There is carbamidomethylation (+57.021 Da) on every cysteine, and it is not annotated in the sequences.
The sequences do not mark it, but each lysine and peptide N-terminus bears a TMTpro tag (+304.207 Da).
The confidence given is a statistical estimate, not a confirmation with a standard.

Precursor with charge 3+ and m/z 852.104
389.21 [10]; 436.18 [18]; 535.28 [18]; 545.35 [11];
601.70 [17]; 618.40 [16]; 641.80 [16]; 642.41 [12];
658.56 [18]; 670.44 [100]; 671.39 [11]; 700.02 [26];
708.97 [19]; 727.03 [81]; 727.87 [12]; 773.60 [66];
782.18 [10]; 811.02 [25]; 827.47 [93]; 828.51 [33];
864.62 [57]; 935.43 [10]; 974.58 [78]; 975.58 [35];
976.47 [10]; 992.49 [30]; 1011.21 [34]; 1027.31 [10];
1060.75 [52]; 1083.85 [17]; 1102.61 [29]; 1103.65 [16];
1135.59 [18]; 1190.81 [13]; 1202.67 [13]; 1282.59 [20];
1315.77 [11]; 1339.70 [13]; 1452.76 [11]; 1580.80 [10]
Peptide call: EALTDADDFGLQFPLDLDVR (confidence 0.90)
Mods: only the fixed ones; Molecular formula: C108[13C]7H177N25[15N]2O38; Backbone bonds with an ion: 11 of 19; Precursor neutral mass: 2553.290 Da; Stretches of unproven order: A2-L3, T4-D8, P14-D16, D18-V19
Ion assignments: 389.21 = y3 | 827.47 = y7 | 974.58 = y8 | 1102.61 = y9 | 1060.75 = y19(2+) | 618.40 = b3 | 1135.59 = b8 | 1282.59 = b9 | 641.80 = b9(2+) | 1339.70 = b10 | 670.44 = b10(2+) | 1452.76 = b11 | 727.03 = b11(2+) | 1580.80 = b12 | 864.62 = b13(2+) | 1027.31 = b16(2+) | 1083.85 = b17(2+) | 1190.81 = b19(2+) | 782.18 = b12-H2O(2+) | 828.51 = y7 iso1 | 975.58 = y8 iso1 | 1103.65 = y9 iso1

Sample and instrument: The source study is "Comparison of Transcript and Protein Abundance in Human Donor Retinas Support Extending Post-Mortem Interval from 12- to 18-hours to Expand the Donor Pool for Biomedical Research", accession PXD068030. The analysed material came from Homo sapiens. Sample details: material: retina (macular punch inferior to fovea); mixed in multiplex: post-mortem interval 12 h and 18 h, 7 donors; fraction: high pH fraction 22% acetonitrile. Enzymatic digestion was performed using trypsin. Setup: Orbitrap Eclipse, CID. Fragments were measured at unit resolution, so match them within 0.5 m/z.